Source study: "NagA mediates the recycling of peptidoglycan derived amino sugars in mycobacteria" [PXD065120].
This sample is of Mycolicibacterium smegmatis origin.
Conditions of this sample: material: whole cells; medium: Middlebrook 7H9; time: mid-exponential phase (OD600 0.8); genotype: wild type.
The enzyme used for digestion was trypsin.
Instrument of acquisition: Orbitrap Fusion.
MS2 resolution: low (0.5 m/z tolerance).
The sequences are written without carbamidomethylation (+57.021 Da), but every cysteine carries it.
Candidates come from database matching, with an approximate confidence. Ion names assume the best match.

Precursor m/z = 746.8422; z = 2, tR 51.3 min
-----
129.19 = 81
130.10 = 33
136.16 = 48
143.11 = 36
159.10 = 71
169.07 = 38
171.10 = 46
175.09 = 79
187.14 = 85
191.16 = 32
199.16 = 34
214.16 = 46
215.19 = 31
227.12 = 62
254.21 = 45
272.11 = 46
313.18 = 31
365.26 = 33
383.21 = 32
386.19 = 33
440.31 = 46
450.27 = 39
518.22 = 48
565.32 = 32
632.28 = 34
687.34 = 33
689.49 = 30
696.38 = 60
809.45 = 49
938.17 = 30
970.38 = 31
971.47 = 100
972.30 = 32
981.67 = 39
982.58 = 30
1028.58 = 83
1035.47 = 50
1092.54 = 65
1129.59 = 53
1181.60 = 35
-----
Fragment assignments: y1+ +R 175.09; y3+ +QM[+15.9949] 450.27; y4+ +D 565.32; y5+ +M 696.38; y6+ +L 809.45; y8+ +PE 1035.47; y8++ 518.22; y9+ +G 1092.54; b2+ +EG 187.14; b2-H2O+ 169.07; b4-H2O+ 383.21; b5-H2O+ 440.31; a2+ 159.10; a3+ 272.11
Interpretation: EGITGPELMDQM[+15.9949]R [high, 98%]
Explained intensity: 40% | Bonds covered: 8 of 12 | Source protein: Thioredoxin reductase (trxB, I7FW12) | Protein positions: 59-71 | Observed mass: 1491.670 Da | Order not fixed by the main ion series: E1-G2, I3-T4, P6-E7, Q11-M12